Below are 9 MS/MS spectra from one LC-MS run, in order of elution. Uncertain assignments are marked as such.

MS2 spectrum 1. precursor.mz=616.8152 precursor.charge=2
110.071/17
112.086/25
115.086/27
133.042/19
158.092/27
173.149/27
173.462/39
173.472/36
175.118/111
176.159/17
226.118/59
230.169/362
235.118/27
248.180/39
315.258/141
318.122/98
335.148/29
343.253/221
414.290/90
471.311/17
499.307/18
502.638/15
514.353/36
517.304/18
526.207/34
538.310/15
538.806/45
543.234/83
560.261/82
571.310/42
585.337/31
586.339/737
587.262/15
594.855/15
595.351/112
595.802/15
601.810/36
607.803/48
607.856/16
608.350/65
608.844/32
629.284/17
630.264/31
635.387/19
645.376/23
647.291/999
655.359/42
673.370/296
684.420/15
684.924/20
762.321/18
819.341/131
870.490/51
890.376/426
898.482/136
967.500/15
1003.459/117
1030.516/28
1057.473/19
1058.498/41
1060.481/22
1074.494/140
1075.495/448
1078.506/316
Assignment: [TMT6plex]-IAGDSPQC[Carbamidomethyl]R (99%)
Peak annotations:
112.086 → imm R-NH3
133.042 → imm C(cam)
158.092 → y1-NH3
175.118 → y1
226.118 → int. PQ
230.169 → intact tag
315.258 → a1
318.122 → y2-NH3
335.148 → y2
343.253 → b1
414.290 → b2
471.311 → b3
543.234 → y4-NH3
560.261 → y4
586.339 → b4
629.284 → y5-H2O
630.264 → y5-NH3
645.376 → a5
647.291 → y5
655.359 → b5-H2O
673.370 → b5
762.321 → y6
819.341 → y7
870.490 → a7
890.376 → y8
898.482 → b7

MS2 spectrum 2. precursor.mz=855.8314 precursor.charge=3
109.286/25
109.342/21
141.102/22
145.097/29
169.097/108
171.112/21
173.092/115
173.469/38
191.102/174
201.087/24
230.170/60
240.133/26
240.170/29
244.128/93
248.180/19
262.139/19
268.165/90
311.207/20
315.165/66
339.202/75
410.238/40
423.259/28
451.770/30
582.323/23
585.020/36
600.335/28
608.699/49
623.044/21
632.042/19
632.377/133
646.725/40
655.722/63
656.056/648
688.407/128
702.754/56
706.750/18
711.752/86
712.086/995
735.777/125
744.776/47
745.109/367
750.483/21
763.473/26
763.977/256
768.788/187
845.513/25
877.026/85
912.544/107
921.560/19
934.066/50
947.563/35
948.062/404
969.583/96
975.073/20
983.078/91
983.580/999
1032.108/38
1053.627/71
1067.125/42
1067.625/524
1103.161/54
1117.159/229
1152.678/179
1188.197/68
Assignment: [TMT6plex]-K[TMT6plex]E[Carbamidomethyl]EPAVK[TMT6plex]PEAAAPAVAATA (25%); alternatively [TMT6plex]-K[TMT6plex]EE[Carbamidomethyl]PAVK[TMT6plex]PEAAAPAVAATA (25%); alternatively [TMT6plex]-K[TMT6plex]EEPAVK[TMT6plex]PE[Carbamidomethyl]AAAPAVAATA (10%)
Peak annotations, assuming the first:
141.102 → int. PA-CO
169.097 → int. PA
171.112 → int. AV
173.092 → y2-H2O
191.102 → y2
201.087 → int. EA
230.170 → intact tag
240.133 → int. AAP
244.128 → y3-H2O
262.139 → y3
268.165 → int. PAV
315.165 → y4-H2O
339.202 → int. APAV
410.238 → int. PAVAA
451.770 → b3^2+
582.323 → y7-H2O
600.335 → y7
763.977 → b7^2+
877.026 → b9^2+
912.544 → b10^2+
948.062 → b11^2+
975.073 → b12-NH3^2+
983.580 → b12^2+
1032.108 → b13^2+
1067.625 → b14^2+
1117.159 → b15^2+
1152.678 → b16^2+
1188.197 → b17^2+

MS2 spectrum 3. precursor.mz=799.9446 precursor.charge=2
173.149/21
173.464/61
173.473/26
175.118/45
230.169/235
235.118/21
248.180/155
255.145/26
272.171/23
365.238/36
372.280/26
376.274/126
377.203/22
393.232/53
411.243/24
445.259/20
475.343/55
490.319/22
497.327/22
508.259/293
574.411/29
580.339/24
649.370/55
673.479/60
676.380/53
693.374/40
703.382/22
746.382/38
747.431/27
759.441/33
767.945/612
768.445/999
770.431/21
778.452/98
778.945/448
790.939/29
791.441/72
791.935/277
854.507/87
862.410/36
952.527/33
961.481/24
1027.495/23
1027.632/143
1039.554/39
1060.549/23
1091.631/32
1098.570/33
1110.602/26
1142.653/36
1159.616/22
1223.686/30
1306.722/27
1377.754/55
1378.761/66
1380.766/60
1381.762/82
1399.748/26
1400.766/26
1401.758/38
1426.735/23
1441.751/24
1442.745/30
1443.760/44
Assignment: [TMT6plex]-YN[Deamidated]GM[Oxidation]VDVVVK[TMT6plex] (75%)
Peak annotations:
230.169 → intact tag
365.238 → a1
376.274 → y1
393.232 → b1
475.343 → y2
508.259 → b2
574.411 → y3
673.479 → y4
767.945 → precursor-CH4SO^2+
768.445 → precursor-CH4SO^2+ 13C
790.939 → precursor-H2O^2+
862.410 → b6-CH4SO
961.481 → b7-CH4SO
1027.632 → y8-CH4SO
1060.549 → b8-CH4SO
1091.631 → y8
1142.653 → y9-CH4SO
1159.616 → b9-CH4SO

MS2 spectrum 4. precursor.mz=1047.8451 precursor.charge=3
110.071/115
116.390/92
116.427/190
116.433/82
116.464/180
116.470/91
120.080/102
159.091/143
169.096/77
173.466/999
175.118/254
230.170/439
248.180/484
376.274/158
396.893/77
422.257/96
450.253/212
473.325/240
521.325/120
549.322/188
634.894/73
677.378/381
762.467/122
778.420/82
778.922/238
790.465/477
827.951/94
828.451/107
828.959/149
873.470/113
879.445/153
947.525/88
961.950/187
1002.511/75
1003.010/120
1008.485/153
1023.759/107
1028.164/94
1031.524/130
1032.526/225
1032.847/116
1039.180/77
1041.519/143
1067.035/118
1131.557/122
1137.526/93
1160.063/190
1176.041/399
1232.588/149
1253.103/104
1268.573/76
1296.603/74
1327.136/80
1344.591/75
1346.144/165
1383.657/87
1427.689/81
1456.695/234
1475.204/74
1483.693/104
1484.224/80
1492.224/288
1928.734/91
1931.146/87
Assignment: [TMT6plex]-GYVQLPTTETQAAREEEEGWFNLSR isolated at M+1 (90%)
Peak annotations:
120.080 → imm F
159.091 → imm W
175.118 → y1
230.170 → intact tag
422.257 → a2
450.253 → b2
521.325 → a3
549.322 → b3
677.378 → b4
762.467 → a5
790.465 → b5
873.470 → b14^2+
879.445 → y7
961.950 → y16^2+
1002.511 → b16^2+
1003.010 → b16^2+ 13C
1008.485 → y8
1041.519 → precursor-H2O^3+
1067.035 → b17^2+
1131.557 → b18^2+
1137.526 → y9
1160.063 → b19^2+
1176.041 → y20^2+
1232.588 → y21^2+
1253.103 → b20^2+
1296.603 → y22^2+
1346.144 → y23^2+
1383.657 → b22^2+
1427.689 → y24^2+
1475.204 → b24-NH3^2+

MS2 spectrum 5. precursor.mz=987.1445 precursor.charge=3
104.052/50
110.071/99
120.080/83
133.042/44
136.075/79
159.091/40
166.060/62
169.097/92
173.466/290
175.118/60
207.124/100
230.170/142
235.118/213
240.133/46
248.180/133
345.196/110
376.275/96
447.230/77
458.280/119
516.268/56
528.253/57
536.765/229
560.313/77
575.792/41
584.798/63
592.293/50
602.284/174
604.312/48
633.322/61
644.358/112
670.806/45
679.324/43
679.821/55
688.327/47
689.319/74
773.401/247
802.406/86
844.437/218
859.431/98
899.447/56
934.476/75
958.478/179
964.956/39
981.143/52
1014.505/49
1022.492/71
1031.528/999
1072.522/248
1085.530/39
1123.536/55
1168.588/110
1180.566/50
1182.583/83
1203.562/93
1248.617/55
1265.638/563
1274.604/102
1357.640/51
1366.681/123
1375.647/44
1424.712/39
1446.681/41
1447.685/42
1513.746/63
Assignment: [TMT6plex]-DIWEANNMATAFTPHPC[Carbamidomethyl]TIIGQSR (99%)
Peak annotations:
104.052 → imm M
110.071 → imm H
120.080 → imm F
133.042 → imm C(cam)
159.091 → imm W
175.118 → y1
207.124 → int. PH-CO
230.170 → intact tag
235.118 → int. PH
345.196 → b1
447.230 → y4
458.280 → b2
516.268 → y9^2+
560.313 → y5
575.792 → y10-H2O^2+
584.798 → y10^2+
633.322 → y11^2+
644.358 → b3
773.401 → b4
844.437 → b5
934.476 → y8
958.478 → b6
964.956 → b15^2+
981.143 → precursor-H2O^3+
1014.505 → y9-NH3
1031.528 → y9
1072.522 → b7
1168.588 → y10
1203.562 → b8
1248.617 → y11-NH3
1265.638 → y11
1274.604 → b9
1357.640 → b10-H2O
1366.681 → y12
1375.647 → b10
1446.681 → b11
1447.685 → b11 13C
1513.746 → y13

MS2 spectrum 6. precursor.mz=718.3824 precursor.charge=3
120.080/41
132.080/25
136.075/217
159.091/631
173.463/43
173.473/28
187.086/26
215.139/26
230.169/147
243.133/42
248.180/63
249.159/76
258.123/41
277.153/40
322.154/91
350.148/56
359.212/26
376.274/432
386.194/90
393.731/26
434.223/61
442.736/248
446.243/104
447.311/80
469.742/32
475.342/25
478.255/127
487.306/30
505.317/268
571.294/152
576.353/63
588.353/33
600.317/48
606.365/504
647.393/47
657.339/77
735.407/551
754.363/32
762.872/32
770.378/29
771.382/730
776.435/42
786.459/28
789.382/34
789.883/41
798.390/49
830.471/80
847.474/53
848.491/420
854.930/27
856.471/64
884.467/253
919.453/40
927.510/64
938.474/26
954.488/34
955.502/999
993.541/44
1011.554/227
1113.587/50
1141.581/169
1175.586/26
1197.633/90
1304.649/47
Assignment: [TMT6plex]-ESPGGNLAWYLETEK[TMT6plex] isolated at M+1 (99%)
Peak annotations:
136.075 → imm Y
159.091 → imm W
215.139 → int. LE-CO
230.169 → intact tag
243.133 → int. LE
249.159 → int. YL-CO
258.123 → int. AW
277.153 → int. YL
322.154 → int. WY-CO
350.148 → int. WY
359.212 → b1
376.274 → y1
446.243 → b2
487.306 → y2-H2O
505.317 → y2
588.353 → y3-H2O
600.317 → b4
606.365 → y3
657.339 → b5
735.407 → y4
771.382 → b6
848.491 → y5
856.471 → a7
884.467 → b7
927.510 → a8
938.474 → b8-NH3
955.502 → b8
993.541 → y6-H2O
1011.554 → y6
1113.587 → a9
1141.581 → b9
1197.633 → y7
1304.649 → b10

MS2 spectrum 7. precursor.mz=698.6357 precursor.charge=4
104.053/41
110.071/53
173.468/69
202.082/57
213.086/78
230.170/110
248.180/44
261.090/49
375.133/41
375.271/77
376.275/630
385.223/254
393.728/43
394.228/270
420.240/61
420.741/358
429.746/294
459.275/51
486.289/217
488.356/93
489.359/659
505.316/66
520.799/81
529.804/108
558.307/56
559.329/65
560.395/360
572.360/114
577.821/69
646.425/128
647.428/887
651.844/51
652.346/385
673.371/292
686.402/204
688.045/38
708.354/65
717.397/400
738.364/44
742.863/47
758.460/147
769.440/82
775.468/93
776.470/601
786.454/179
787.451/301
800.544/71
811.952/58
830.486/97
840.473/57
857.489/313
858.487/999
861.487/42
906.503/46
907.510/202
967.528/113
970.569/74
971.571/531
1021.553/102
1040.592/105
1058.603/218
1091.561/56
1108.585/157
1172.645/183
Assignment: [TMT6plex]-ITDNLAPDVGLLDGSLHIPDEK[TMT6plex] isolated at M+1 (99%)
Peak annotations:
110.071 → imm H
230.170 → intact tag
376.275 → y1
505.316 → y2
559.329 → b3
673.371 → b4
717.397 → y4
758.460 → a5
786.454 → b5
787.451 → b5 13C
811.952 → y13^2+
830.486 → y5
840.473 → b6-NH3
857.489 → b6
858.487 → b6 13C
861.487 → y14^2+
967.528 → y6

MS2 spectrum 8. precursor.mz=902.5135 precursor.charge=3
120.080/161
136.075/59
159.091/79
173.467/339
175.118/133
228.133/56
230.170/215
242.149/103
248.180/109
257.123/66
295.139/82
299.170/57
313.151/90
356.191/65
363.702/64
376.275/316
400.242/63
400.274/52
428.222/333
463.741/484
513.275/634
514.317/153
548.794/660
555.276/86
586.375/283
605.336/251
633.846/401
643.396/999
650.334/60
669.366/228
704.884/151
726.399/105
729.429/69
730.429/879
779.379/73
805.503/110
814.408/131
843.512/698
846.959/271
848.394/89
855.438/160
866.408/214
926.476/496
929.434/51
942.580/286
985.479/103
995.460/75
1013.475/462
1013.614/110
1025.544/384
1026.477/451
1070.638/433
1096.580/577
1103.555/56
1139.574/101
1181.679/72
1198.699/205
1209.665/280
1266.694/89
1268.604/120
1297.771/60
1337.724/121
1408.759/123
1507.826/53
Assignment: [TMT6plex]-AVNPDEAVAIGAAVQGAVLSGE[Dehydrated]VK[TMT6plex] (85%)
Peak annotations:
228.133 → int. VQ
230.170 → intact tag
242.149 → int. AVA
257.123 → int. QGA
299.170 → int. AVQ
356.191 → int. AVQG
376.275 → y1
400.274 → b2
514.317 → b3
586.375 → y3
643.396 → y4
726.399 → b5
730.429 → y5
843.512 → y6
855.438 → b6
926.476 → b7
942.580 → y7
1013.614 → y8
1025.544 → b8
1070.638 → y9
1096.580 → b9
1181.679 → y10-NH3
1198.699 → y10
1209.665 → b10
1266.694 → b11
1297.771 → y11
1337.724 → b12
1408.759 → b13
1507.826 → b14

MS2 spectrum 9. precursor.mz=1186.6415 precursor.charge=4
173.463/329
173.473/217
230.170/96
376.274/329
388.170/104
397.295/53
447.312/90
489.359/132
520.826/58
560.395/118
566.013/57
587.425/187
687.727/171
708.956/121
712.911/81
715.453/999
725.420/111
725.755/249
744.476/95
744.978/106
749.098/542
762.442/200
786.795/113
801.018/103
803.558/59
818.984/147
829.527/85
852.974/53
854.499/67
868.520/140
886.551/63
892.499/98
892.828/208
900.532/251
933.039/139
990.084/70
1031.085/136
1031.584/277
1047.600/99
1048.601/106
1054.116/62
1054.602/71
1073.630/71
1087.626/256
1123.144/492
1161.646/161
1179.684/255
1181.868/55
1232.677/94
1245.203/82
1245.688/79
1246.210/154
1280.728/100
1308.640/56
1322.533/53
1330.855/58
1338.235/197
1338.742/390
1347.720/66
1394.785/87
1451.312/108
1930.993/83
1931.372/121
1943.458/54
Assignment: [TMT6plex]-K[TMT6plex]PLIAAVAGHALGGGC[Carbamidomethyl]ELALMADILYC[Carbamidomethyl]TANANFGQPEIK[TMT6plex] isolated at M+1 (90%); alternatively [TMT6plex]-K[TMT6plex]PLIAAVAGHALGGGC[Carbamidomethyl]ELALMADILYC[Carbamidomethyl]TAN[Deamidated]ANFGQPEIK[TMT6plex] (10%)
Peak annotations, assuming the first:
230.170 → intact tag
376.274 → y1
447.312 → b4-NH3^2+
489.359 → y2
587.425 → b1
687.727 → b17^3+
708.956 → b10^2+
715.453 → y4
725.420 → b18^3+
725.755 → b18^3+ 13C
744.476 → b11^2+
744.978 → b11^2+ 13C
749.098 → b19^3+
786.795 → b20^3+
801.018 → b12^2+
829.527 → b13^2+
886.551 → b15^2+
892.499 → b23^3+
892.828 → b23^3+ 13C
900.532 → y6
1031.085 → b17^2+
1031.584 → b17^2+ 13C
1047.600 → y7
1048.601 → y7 13C
1087.626 → b18^2+
1123.144 → b19^2+
1161.646 → y8
1179.684 → b20^2+
1232.677 → y9
1245.203 → b21^2+
1280.728 → b22^2+
1338.235 → b23^2+
1338.742 → b23^2+ 13C
1394.785 → b24^2+
1451.312 → b25^2+

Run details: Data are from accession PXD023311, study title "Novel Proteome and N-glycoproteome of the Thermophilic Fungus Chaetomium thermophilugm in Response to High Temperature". Species of origin: Thermochaetoides thermophila. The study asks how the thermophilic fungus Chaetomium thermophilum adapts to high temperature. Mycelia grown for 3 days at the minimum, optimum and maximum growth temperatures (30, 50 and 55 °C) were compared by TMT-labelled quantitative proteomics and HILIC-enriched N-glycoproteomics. Conditions of this sample: strain: CGMCC 3.17990; material: mycelium; medium: CCM medium; time: 3 days growth; temperature: 30, 50 and 55 °C mixed in one TMT set; fraction: 14. The digest was prepared with trypsin. The measurements used Q Exactive Plus as the mass spectrometer and HCD for fragmentation.